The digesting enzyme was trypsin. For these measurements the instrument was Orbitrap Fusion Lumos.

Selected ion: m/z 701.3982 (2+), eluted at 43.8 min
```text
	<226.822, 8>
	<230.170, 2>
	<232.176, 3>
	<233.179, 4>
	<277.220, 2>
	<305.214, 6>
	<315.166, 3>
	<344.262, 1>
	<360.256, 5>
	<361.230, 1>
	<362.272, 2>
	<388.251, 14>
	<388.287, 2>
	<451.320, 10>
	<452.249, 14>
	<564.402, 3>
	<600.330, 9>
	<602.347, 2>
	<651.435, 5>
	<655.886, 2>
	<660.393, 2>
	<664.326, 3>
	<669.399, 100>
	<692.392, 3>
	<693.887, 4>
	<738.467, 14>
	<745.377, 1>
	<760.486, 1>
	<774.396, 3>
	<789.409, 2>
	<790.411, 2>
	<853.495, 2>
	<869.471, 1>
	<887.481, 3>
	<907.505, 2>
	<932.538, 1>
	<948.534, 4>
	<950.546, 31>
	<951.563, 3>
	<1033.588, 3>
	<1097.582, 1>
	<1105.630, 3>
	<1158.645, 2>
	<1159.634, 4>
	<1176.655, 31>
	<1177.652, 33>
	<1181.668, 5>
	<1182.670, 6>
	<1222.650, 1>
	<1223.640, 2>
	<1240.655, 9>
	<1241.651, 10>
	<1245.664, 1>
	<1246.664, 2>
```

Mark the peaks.
451.320: y1 +K[TMTpro], 564.402: y2 +L, 651.435: y3 +S, 738.467: y4 +S, 853.495: y5 +D, 950.546: y6 +P, 452.249: b1 +[TMTpro]-M[Oxidation], 664.326: b3 +PD, 932.538: y6-H2O, 600.330: b3-CH4SO, 774.396: b5-CH4SO, 887.481: b6-CH4SO, 669.399: p-CH4SO++, 692.392: p-H2O++, 305.214: tag ion

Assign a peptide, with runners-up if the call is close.
[TMTpro]-M[Oxidation]PDSSLK[TMTpro] (confidence 99%)

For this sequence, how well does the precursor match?
The theoretical m/z is 701.3988, which gives an error of -0.9 ppm.